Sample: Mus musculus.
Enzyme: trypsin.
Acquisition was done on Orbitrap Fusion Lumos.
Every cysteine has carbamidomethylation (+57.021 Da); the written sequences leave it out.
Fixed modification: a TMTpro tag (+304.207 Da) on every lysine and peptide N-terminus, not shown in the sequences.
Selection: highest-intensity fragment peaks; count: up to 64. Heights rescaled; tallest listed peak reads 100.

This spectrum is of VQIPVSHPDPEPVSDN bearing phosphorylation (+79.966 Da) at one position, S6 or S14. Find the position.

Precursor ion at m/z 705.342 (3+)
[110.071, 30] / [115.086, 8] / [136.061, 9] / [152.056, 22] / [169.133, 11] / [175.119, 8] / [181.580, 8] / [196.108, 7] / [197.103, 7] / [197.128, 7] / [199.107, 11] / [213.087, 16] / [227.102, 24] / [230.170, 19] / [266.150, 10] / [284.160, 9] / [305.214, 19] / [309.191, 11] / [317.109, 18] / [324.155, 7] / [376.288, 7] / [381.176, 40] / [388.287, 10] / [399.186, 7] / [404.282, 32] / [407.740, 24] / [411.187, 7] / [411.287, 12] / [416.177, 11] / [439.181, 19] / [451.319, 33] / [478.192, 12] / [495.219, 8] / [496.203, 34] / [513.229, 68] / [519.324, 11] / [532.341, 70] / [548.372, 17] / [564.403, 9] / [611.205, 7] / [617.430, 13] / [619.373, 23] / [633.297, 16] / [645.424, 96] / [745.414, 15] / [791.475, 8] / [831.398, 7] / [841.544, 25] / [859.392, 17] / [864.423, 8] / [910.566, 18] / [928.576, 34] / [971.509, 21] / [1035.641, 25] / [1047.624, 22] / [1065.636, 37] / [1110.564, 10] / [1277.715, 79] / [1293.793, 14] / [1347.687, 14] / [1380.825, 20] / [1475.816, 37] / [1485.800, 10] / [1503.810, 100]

Ion evidence (b(7) at 1065.636, b(9) at 1277.715 and b(11) at 1503.810) fits S14, not S6. The peptide is VQIPVSHPDPEPVS[Phospho]DN; the site is S14.

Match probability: 99%
Assigned peaks: 110.071 (Imm-H), 169.133 (internal PV-CO), 197.128 (internal PV), 199.107 (internal PE-CO), 213.087 (internal PD), 227.102 (internal PE), 266.150 (internal PVS-H2O), 284.160 (internal PVS), 305.214 (whole tag), 317.109 (y(3)-H3PO4), 324.155 (internal PEP), 376.288 (a(1)), 404.282 (b(1)), 416.177 (y(4)-H3PO4), 439.181 (internal PDPE), 513.229 (y(5)-H3PO4), 532.341 (b(2)), 611.205 (y(5)), 617.430 (a(3)), 633.297 (internal PVSHPD), 645.424 (b(3)), 841.544 (b(5)), 910.566 (b(6)-H2O), 928.576 (b(6)), 1047.624 (b(7)-H2O), 1065.636 (b(7)), 1277.715 (b(9)), 1475.816 (a(11)), 1485.800 (b(11)-H2O), 1503.810 (b(11))